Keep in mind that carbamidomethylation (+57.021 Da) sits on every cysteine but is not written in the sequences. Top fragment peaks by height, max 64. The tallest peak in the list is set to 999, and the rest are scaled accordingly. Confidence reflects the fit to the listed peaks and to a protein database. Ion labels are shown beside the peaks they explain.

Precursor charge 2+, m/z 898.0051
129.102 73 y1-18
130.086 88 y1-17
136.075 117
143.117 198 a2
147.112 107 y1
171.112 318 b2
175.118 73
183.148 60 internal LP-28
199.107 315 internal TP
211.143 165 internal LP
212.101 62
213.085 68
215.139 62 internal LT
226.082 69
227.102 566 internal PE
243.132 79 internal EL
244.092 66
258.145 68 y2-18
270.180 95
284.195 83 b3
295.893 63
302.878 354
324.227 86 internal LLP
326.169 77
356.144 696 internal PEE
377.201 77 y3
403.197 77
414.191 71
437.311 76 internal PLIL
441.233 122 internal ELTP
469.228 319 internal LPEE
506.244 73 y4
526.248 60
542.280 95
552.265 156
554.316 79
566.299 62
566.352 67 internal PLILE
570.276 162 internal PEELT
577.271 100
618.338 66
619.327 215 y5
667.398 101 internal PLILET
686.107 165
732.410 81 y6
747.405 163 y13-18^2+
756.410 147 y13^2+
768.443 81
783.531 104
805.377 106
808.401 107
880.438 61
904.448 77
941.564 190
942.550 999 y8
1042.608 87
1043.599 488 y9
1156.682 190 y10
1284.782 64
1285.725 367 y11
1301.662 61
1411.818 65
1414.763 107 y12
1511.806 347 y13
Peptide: GLLPEELTPLILETQ[+0.9840]K
Match confidence: very strong
Mods: deamidation on Q15
Error: -3.9 ppm
Cleavages seen: 12 of 15
Protein match: Electron transfer flavoprotein subunit alpha, mitochondrial (Etfa, Q99LC5)
Position in protein: 86-101
Species: Mus musculus

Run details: Sample origin: Mus musculus. The sample: genotype: wild type; treatment: anti-MCCA antibody pull-down. Protein digestion was performed with trypsin. Spectra were recorded on Q Exactive using HCD fragmentation.